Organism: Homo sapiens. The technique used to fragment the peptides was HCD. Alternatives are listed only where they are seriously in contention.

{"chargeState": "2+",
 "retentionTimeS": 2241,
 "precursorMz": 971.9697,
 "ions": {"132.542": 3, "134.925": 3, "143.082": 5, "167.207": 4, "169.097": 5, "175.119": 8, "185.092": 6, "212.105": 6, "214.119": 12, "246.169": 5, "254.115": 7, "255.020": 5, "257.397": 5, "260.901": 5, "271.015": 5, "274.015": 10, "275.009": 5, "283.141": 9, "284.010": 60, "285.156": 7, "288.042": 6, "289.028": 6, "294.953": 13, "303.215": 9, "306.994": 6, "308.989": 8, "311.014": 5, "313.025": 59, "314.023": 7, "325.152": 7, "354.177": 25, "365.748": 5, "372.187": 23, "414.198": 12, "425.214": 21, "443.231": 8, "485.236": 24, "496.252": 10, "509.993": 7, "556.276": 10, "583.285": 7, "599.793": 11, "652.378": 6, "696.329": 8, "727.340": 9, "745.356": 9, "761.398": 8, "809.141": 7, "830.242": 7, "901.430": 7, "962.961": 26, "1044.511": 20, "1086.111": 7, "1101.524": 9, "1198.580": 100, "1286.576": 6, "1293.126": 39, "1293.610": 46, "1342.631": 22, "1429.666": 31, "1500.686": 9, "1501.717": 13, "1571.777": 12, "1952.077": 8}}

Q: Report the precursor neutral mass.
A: Taking the proton mass 1.00728 off the m/z and then multiplying by 2 gives 1941.925 Da.

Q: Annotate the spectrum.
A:
| m/z | ion |
|---|---|
| 175.119 | y1 +R |
| 303.215 | y2 +K |
| 761.398 | y8 |
| 1044.511 | y11 +PGE |
| 1101.524 | y12 +G |
| 1198.580 | y13 +P |
| 599.793 | y13++ |
| 1342.631 | y15 +GS |
| 1429.666 | y16 +S |
| 1500.686 | y17 +A |
| 143.082 | b2 +AA |
| 214.119 | b3 +A |
| 285.156 | b4 +A |
| 372.187 | b5 +S |
| 443.231 | b6 +A |
| 745.356 | b10 |
| 354.177 | b5-H2O |
| 425.214 | b6-H2O |
| 496.252 | b7-H2O |
| 583.285 | b8-H2O |
| 727.340 | b10-H2O |
| 962.961 | precursor-H2O++ |
| 185.092 | internal SP |
| 212.105 | internal GPG |

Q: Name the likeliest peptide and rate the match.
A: AAAASAASGSPGPGEGSAGGEKR
Reliability: 99%
Other candidates: none

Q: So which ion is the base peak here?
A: The ion y13 accounts for m/z 1198.580: the last 13 residues (PGPGEGSAGGEKR), charge 1+.

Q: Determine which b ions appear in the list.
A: b2, b3, b4, b5, b6 and b10.

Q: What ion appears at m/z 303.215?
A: m/z 303.215 = y2; the last 2 residues (KR), charge 1+.

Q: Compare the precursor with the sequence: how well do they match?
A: The theoretical m/z is 971.9643, which gives an error of +5.6 ppm.